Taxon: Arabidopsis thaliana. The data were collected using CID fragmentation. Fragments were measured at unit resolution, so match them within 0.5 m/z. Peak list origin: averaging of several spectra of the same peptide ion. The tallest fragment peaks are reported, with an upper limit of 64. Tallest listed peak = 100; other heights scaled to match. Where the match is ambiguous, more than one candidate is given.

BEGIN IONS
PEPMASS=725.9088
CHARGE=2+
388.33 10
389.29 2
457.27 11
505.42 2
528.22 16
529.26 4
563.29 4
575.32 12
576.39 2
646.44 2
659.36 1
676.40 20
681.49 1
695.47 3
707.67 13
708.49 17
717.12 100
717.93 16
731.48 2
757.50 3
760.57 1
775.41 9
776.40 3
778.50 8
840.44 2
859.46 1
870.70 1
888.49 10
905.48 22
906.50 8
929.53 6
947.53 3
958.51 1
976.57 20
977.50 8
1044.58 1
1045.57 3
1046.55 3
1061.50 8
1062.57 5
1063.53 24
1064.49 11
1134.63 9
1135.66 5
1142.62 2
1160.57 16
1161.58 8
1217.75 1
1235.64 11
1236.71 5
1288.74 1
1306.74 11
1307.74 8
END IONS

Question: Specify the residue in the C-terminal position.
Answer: K = lysine.

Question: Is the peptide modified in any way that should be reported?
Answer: Yes, namely an iTRAQ 4-plex tag on the N-terminus and an iTRAQ 4-plex tag on K12.

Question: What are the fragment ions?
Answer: 575.32 [y4]; 676.40 [y5]; 905.48 [y7]; 976.57 [y8]; 1063.53 [y9]; 1134.63 [y10]; 1235.64 [y11]; 388.33 [b3]; 775.41 [b7]; 947.53 [b9]; 1061.50 [b10]; 1160.57 [b11]; 888.49 [y7-NH3]; 958.51 [y8-H2O]; 1045.57 [y9-H2O]; 457.27 [b4-H2O]; 528.22 [b5-H2O]; 757.50 [b7-H2O]; 929.53 [b9-H2O]; 1142.62 [b11-H2O]; 646.44 [a6]; 717.12 [prec-H2O²⁺]; 389.29 [b3 M+1]; 576.39 [y4 M+1]; 776.40 [b7 M+1]; 906.50 [y7 M+1]; 977.50 [y8 M+1]; 1062.57 [b10 M+1]; 1064.49 [y9 M+1]; 1135.66 [y10 M+1]; 1161.58 [b11 M+1]; 1236.71 [y11 M+1]

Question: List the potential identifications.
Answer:
1. [+144.1021]-ATASAQTTANVK[+144.1021] - near certain